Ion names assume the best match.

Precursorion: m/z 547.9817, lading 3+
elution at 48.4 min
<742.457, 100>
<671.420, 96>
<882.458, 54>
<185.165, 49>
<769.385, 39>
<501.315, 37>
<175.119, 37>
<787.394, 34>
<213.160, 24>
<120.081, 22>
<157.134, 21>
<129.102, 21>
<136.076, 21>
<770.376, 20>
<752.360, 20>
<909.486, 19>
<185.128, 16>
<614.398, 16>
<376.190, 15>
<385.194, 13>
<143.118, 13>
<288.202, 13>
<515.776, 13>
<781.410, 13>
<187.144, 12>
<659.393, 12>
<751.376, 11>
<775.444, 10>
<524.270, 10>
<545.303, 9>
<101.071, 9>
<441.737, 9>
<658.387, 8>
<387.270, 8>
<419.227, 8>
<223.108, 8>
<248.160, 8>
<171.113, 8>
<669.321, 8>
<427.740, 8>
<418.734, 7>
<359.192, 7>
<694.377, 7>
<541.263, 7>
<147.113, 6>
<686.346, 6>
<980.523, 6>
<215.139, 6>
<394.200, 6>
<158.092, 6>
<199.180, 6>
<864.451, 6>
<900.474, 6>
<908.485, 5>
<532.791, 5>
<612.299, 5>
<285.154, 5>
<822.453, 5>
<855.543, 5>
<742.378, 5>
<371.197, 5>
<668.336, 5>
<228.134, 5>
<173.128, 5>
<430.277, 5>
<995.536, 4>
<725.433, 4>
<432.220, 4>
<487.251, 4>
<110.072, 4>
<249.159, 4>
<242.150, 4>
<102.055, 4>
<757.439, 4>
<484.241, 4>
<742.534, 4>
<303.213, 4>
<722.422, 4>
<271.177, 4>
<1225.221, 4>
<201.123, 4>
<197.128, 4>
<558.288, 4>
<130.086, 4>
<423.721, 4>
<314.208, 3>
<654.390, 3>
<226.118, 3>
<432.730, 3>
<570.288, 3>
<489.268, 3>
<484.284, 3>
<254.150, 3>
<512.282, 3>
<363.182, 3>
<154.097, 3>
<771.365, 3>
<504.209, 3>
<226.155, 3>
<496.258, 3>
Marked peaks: 101.071 is a1, 158.092 is y1-NH3, 175.119 is y1, 271.177 is y2-NH3, 288.202 is y2, 385.194 is b8-H2O²⁺, 394.200 is b8²⁺, 441.737 is b9-H2O²⁺, 541.263 is b5-NH3, 558.288 is b5, 612.299 is b6-NH3, 725.433 is y6-NH3, 742.457 is y6, 757.439 is y14²⁺, 769.385 is b8-H2O, 770.376 is b8-NH3, 787.394 is b8, 855.543 is y7, 882.458 is b9-H2O, 900.474 is b9
Best match: QAARMAASLGRQLLR (prob. 0.90)
Formula: C68H124N26O19S | Mass error: -1.5 ppm | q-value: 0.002 | Protein: Very long-chain specific acyl-CoA dehydrogenase, mitochondrial (ACADVL, P49748) | Location: 2-16 | Organism: Homo sapiens | Observed mass: 1640.923 Da | Order not shown by the fragments: A2-M5, A6-S8, G10-L13
Probably mixed in: VLTSGIFETK, 2+, precursor 547.81. Ions: 147.113 is y1, 213.160 is b2, 248.160 is y2, 314.208 is b3, 524.270 is y4, 694.377 is y6, 781.410 is y7, 995.536 is y9

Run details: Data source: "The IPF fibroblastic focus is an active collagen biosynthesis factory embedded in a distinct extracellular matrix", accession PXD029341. Derived from Homo sapiens. Laser capture microdissected tissue, trypsin digestion, peptides eluted in 30% acetonitrile and desalted; UltiMate 3000 RSLC coupled to Q Exactive HF, label-free. Conditions of this sample: material: lung tissue, laser capture microdissected; clinical group: non-fibrotic control. Peptides were generated by digestion with trypsin. Instrument and fragmentation method: Q Exactive HF, HCD.